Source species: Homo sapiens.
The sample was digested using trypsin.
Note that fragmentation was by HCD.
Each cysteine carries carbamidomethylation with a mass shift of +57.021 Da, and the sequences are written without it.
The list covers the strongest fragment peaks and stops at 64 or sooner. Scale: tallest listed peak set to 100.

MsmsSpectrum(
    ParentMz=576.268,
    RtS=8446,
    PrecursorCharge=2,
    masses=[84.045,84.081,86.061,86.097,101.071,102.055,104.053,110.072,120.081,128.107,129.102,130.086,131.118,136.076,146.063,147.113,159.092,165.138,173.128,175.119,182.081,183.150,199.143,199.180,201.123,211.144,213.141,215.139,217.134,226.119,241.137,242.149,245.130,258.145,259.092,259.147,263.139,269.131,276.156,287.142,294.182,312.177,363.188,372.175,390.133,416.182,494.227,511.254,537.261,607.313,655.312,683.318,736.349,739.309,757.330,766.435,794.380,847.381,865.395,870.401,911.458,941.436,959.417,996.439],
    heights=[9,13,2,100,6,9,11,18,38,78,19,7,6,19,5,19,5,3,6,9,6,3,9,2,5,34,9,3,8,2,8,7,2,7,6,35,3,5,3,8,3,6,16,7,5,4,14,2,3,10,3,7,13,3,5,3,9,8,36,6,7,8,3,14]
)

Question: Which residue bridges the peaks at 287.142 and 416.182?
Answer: The difference is 129.040, which corresponds to glutamate (E), residue mass 129.043.

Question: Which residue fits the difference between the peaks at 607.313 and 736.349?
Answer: They sit 129.036 apart, and that matches glutamate (E) (residue mass 129.043).

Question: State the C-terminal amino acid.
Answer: The residue is lysine (K).

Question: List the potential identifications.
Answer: [Acetyl]-LMEEIMSEK (prob. 99%)

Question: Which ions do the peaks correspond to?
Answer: [(147.113, "y1"), (276.156, "y2"), (363.188, "y3"), (494.227, "y4"), (607.313, "y5"), (736.349, "y6"), (865.395, "y7"), (996.439, "y8"), (287.142, "b2"), (416.182, "b3"), (129.102, "y1-H2O"), (130.086, "y1-NH3"), (258.145, "y2-H2O"), (847.381, "y7-H2O"), (269.131, "b2-H2O"), (128.107, "a1"), (259.147, "a2"), (245.130, "int(IM)"), (259.092, "int(EE)"), (372.175, "int(EEI)"), (390.133, "int(MEE)"), (84.045, "imm(E-H2O)"), (84.081, "imm(K-NH3)"), (86.097, "imm(L/I)"), (102.055, "imm(E)"), (104.053, "imm(M)")]

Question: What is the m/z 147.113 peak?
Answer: mz=147.113; ion=y1; description=the last residue (K), charge 1+

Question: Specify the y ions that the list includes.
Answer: y1, y2, y3, y4, y5, y6, y7 and y8.

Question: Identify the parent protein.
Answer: Probable ATP-dependent RNA helicase DDX5 (DDX5, P17844), residues 332 to 340.